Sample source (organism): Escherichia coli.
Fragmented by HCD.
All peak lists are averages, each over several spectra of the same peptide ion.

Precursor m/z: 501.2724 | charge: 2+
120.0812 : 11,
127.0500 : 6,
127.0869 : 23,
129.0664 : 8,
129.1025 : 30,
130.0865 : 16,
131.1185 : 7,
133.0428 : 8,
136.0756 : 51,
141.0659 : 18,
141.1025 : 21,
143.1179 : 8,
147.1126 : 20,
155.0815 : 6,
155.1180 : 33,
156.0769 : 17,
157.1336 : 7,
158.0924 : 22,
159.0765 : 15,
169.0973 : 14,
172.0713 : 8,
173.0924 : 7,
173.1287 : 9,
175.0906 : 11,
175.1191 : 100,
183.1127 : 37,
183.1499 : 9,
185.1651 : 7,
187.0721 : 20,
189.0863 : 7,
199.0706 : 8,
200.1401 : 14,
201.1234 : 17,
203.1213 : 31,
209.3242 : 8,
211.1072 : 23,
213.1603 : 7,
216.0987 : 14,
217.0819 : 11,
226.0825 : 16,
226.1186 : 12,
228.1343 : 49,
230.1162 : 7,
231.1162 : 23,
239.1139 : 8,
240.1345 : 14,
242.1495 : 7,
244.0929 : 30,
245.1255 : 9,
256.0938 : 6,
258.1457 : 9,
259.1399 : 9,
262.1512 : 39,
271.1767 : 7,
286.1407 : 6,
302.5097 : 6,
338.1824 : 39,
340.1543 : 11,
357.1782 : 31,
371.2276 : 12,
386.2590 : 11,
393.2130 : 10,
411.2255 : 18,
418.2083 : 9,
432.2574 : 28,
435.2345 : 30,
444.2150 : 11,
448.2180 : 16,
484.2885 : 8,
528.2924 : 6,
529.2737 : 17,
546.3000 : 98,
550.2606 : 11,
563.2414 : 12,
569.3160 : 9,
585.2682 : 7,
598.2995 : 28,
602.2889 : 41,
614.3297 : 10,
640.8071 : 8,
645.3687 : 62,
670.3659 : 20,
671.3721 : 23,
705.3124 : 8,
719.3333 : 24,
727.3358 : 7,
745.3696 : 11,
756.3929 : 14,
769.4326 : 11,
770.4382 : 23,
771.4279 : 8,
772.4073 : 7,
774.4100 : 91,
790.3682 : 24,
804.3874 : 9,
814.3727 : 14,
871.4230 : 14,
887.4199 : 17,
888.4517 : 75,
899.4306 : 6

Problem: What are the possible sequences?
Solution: INEVNGISR, 0.99

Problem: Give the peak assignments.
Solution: y1+ = 175.1191, y2+ = 262.1512, y4+ = 432.2574, y5+ = 546.3000, y6+ = 645.3687, y7+ = 774.4100, y8+ = 888.4517, b2+ = 228.1343, b3+ = 357.1782, y1-NH3+ = 158.0924, y2-NH3+ = 245.1255, y5-H2O+ = 528.2924, y5-NH3+ = 529.2737, y8-NH3+ = 871.4230, b2-NH3+ = 211.1072, b3-NH3+ = 340.1543, a2+ = 200.1401, GIS-H2O internal = 240.1345, GIS internal = 258.1457

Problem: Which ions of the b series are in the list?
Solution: b2 and b3.

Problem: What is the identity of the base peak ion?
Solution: Ion y1+ is the peak at m/z 175.1191: the last residue (R), charge 1+.

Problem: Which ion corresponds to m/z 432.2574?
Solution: The identity of the m/z 432.2574 peak is y4+: the last 4 residues (GISR), charge 1+.

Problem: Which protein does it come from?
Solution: GMP synthase [glutamine-hydrolyzing] (guaA, P04079), residues 501 to 509.